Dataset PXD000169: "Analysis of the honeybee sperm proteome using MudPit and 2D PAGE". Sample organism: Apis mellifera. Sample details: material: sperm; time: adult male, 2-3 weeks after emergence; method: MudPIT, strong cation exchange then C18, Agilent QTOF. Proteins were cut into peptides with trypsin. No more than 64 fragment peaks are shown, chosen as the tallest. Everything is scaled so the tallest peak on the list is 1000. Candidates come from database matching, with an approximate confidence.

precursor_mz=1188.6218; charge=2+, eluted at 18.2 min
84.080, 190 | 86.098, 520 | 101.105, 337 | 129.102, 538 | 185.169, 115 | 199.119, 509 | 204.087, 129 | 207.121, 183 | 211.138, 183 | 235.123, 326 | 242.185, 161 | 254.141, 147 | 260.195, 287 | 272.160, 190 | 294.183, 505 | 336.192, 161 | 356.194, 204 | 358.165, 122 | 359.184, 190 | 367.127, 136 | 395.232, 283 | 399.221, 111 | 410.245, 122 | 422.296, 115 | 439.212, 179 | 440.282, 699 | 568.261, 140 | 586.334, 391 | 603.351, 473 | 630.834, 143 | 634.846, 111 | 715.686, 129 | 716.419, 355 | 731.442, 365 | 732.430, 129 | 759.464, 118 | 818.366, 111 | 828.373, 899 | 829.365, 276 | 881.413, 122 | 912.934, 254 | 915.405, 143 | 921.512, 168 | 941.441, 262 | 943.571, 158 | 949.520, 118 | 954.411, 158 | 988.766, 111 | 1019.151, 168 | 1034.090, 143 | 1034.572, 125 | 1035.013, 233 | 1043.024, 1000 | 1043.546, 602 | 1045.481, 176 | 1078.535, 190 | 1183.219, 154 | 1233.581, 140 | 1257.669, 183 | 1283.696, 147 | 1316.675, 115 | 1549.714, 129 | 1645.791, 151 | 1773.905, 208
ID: YKPTIKPTTIEYIPYEEYK (prob. 0.90)
Modifications: none | Theoretical neutral mass: 2375.2301 Da | Cleavages seen: 8 of 18 | Source protein: Protein AF-9-like (LOC113219226, A0A7M7MTY8) | Position in protein: 206-224 | Protein's organism: Apis mellifera | Residues the ladder does not order: Y1-K2, P3-I5, P7-I10, E11-Y12, P14-Y15, E17-K19
Peak annotations: 1043.024 y17^2 | 828.373 y6 | 440.282 internal KPTI | 129.102 y1-H2O | 86.098 L/I immonium | 603.351 b5 | 586.334 b5-NH3 | 731.442 b6 | 101.105 K immonium | 829.365 y6 isotope | 941.441 y7 | 1773.905 y14 | 84.080 K-NH3 immonium | 439.212 y3 | 1645.791 y13 | 568.261 y4 | 1233.581 y9